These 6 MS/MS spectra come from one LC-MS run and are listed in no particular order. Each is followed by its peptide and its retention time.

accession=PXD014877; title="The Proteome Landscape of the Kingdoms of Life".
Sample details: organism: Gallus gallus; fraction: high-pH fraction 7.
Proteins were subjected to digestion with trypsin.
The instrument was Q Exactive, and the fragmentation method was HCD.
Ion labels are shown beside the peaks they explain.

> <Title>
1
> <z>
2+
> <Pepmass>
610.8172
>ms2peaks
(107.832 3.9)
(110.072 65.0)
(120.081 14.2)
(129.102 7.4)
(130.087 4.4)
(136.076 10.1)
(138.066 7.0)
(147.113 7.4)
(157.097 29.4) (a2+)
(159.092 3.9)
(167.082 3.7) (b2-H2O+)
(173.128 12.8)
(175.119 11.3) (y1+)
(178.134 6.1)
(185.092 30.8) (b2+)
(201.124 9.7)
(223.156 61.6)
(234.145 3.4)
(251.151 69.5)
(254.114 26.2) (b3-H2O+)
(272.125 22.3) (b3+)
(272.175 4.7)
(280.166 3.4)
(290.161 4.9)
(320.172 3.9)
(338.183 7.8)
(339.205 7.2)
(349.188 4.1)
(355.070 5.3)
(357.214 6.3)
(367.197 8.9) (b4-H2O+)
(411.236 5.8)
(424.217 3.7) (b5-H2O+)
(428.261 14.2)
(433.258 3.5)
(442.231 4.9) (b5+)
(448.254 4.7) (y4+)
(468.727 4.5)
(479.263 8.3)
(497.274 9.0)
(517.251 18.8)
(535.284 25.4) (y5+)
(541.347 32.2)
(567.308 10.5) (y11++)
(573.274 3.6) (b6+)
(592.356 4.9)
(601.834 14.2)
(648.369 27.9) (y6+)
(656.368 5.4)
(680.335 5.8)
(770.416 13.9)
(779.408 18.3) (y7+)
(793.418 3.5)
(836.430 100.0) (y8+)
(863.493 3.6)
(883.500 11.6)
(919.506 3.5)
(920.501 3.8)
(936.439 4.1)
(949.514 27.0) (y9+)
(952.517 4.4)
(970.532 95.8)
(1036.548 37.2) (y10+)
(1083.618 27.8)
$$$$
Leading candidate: SPSLGMLSTATR
Estimated confidence: 0.85
Next best: SPSLGMISTATR 0.05; SPSIGMLSTATR 0.05
The I/L forms fit the peaks equally well.
Looks chimeric with: HLSINDLPVGR (2+, m/z 610.84): 251.151 is b2+ | 338.183 is b3+ | 428.261 is y4+ | 541.347 is y5+ | 680.335 is b6+ | 770.416 is y7+ | 793.418 is b7+ | 883.500 is y8+ | 970.532 is y9+ | 1083.618 is y10+
tR = 103.3 min

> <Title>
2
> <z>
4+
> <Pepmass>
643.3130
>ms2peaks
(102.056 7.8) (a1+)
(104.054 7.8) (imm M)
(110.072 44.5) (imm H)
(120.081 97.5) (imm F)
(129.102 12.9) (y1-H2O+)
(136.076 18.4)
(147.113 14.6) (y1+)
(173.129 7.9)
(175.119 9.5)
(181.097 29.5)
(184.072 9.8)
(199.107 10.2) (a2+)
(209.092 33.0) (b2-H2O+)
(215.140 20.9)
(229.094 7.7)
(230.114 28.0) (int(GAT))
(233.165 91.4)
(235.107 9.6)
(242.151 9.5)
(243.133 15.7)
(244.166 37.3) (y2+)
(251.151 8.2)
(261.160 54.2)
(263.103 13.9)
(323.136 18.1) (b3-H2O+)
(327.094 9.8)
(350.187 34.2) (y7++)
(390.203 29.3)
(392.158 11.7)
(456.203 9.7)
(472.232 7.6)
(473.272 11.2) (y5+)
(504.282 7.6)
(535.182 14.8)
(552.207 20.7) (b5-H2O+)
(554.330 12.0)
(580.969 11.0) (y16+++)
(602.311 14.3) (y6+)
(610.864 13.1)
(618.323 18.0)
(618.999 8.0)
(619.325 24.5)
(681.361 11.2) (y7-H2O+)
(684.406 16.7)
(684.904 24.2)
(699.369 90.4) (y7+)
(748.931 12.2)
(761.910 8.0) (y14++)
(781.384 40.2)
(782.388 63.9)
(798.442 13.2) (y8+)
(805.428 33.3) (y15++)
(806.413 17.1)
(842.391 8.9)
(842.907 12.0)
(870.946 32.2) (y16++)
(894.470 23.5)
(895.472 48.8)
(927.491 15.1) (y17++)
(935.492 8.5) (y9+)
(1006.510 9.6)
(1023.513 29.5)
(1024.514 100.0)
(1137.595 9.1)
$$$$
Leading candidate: EPNNDFLMSSHIHLHVPEGATPK
Estimated confidence: 0.90
tR = 124.2 min

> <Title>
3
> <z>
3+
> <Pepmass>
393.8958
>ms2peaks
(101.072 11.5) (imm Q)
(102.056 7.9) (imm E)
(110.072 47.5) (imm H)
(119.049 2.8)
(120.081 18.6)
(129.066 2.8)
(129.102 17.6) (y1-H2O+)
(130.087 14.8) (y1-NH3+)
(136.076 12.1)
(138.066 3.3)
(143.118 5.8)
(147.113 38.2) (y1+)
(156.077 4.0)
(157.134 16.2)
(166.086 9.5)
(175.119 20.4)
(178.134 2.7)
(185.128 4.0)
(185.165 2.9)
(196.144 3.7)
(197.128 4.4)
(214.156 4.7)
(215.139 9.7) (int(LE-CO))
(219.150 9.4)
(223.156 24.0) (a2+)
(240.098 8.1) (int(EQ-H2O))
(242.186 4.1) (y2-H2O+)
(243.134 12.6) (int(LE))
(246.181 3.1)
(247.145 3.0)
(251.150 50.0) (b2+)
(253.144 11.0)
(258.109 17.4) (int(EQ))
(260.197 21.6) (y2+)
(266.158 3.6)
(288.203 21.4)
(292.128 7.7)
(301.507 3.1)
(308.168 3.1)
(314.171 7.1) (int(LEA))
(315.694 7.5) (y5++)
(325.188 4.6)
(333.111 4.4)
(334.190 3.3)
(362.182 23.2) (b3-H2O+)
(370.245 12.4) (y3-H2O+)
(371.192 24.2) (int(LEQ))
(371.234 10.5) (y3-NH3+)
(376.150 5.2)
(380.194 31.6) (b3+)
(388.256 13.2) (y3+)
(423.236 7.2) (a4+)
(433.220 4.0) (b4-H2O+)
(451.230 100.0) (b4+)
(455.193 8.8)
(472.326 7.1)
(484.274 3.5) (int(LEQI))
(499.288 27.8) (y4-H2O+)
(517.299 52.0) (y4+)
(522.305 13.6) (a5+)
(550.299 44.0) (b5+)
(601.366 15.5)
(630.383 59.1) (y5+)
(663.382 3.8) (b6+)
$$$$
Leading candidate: HLEAVLEQIK
Estimated confidence: 0.99
tR = 98.6 min

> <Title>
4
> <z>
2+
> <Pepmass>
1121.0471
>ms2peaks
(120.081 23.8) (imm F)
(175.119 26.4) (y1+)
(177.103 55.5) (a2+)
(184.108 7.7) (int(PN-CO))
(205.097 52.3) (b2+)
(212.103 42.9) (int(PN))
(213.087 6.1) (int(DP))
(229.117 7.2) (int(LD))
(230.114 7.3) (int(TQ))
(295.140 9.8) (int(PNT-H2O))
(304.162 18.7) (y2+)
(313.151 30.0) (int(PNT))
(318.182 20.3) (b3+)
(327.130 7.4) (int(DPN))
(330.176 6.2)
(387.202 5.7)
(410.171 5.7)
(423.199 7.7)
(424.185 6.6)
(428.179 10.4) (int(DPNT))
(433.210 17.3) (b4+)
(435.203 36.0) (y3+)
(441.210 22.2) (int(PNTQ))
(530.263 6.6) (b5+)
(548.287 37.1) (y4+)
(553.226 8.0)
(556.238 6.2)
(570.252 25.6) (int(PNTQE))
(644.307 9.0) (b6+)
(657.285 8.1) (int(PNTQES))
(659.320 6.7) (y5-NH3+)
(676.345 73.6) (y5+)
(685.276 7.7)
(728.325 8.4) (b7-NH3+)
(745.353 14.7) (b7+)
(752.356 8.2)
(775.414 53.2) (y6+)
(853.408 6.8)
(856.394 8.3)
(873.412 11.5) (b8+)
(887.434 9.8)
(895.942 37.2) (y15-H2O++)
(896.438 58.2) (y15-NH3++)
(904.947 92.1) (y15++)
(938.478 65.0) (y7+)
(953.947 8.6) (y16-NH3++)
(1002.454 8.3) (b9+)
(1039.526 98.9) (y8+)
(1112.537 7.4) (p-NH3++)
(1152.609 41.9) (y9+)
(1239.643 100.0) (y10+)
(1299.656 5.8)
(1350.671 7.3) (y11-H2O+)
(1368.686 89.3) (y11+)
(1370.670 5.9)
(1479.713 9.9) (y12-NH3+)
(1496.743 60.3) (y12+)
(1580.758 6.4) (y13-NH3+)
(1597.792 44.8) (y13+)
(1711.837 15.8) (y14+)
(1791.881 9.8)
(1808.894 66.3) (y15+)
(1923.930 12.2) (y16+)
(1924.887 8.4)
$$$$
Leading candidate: GFLDPNTQESLTYVQLMER
Estimated confidence: 0.99
tR = 173.7 min

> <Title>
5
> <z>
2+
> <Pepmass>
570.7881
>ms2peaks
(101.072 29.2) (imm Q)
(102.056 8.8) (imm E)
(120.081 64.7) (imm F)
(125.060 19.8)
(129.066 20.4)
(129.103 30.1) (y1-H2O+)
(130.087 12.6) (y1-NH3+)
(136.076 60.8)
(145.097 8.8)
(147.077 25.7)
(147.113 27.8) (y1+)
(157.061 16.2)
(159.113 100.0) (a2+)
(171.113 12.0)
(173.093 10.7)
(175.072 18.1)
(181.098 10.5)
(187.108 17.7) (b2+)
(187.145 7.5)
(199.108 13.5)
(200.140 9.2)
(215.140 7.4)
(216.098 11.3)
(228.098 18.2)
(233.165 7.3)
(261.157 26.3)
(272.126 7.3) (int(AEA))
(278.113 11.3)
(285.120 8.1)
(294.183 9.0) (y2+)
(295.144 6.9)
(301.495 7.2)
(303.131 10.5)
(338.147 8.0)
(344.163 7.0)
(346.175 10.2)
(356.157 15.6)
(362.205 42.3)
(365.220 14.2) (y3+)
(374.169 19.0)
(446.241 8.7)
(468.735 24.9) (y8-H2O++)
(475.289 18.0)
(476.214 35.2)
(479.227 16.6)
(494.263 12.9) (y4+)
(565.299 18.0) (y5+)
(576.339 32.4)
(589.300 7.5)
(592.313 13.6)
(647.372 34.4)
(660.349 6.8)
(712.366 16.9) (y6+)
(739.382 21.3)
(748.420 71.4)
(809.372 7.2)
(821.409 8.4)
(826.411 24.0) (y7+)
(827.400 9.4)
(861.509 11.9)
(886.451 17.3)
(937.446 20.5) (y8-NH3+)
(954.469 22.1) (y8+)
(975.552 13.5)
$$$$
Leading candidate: SVQNFAEAFK
Estimated confidence: 0.99
tR = 105.3 min

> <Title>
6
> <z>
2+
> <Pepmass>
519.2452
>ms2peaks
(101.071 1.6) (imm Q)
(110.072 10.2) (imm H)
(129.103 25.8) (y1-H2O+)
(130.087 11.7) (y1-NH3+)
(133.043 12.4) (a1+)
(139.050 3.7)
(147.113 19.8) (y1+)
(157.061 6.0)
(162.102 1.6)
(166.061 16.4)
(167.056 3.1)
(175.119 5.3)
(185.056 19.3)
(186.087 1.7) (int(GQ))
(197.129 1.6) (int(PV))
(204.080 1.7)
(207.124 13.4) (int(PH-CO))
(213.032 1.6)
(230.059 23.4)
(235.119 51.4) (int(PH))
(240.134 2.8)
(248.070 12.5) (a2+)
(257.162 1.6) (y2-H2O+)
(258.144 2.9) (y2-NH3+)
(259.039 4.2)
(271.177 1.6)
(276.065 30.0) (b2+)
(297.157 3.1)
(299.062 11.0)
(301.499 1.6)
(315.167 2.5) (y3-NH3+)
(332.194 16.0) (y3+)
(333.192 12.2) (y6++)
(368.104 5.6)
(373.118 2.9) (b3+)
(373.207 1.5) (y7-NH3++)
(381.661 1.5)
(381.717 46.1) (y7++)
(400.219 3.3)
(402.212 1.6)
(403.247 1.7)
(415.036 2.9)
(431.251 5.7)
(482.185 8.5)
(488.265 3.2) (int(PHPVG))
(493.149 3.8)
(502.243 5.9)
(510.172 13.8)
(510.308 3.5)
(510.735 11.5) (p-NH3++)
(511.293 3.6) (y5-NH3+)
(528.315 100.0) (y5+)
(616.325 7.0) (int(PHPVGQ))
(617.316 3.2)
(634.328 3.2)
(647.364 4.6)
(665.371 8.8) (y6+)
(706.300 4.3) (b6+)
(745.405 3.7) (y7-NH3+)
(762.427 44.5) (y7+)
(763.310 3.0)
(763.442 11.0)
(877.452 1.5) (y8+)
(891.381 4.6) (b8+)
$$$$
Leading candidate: C[+57.0215]DPHPVGQK
Estimated confidence: 0.99
tR = 22.2 min